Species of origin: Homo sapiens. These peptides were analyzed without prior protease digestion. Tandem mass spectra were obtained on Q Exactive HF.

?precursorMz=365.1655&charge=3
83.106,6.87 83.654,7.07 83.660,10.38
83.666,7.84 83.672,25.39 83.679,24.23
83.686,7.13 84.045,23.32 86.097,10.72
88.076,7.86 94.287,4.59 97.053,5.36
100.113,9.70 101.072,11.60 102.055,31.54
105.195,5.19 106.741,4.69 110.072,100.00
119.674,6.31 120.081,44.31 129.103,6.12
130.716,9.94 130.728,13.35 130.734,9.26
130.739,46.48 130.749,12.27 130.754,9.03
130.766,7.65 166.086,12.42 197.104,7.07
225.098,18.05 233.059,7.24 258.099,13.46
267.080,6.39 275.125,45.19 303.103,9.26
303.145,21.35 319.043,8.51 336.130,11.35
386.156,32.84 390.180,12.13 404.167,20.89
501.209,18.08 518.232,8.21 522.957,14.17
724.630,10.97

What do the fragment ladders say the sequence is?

Neutral mass 1092.475 Da (precursor m/z 365.1655, 3+).

y ions, from the C-terminus, starting at water plus a proton (19.018):
y1 166.086: +147.068 = F
y2 303.145: +137.059 = H
y3 390.180: +87.035 = S
y4 518.232: +128.052 = Q
Going from the last y ion to the whole peptide (MH+): 575.25 = a stretch of undetermined residues

b ions read from the N-terminal end; the starting point is a proton (1.007):
b2 275.125: +274.118 = possibly H + H
b3 404.167: +129.042 = E

From b 404.167, y 518.232 and the neutral mass: 172.09 = a mass that would fit A + T

What the steps support is [274.118 Da]E[172.09 Da]QSHF; they leave the rest open.

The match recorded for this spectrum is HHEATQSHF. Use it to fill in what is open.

HH weighs 274.118, for the gap of 274.118.
AT weighs 172.085, for the gap of 172.09.
Whole peptide: calculated 1092.474 Da, measured 1092.475.

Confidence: very high
Fragment ions: y1 = 166.086; y2 = 303.145; y3 = 390.180; y4 = 518.232; b2 = 275.125; b3 = 404.167; y4-NH3 = 501.209; b3-H2O = 386.156; SH-CO internal = 197.104; SH internal = 225.098; immonium E-H2O = 84.045; immonium Q = 101.072; immonium E = 102.055; immonium H = 110.072; immonium F = 120.081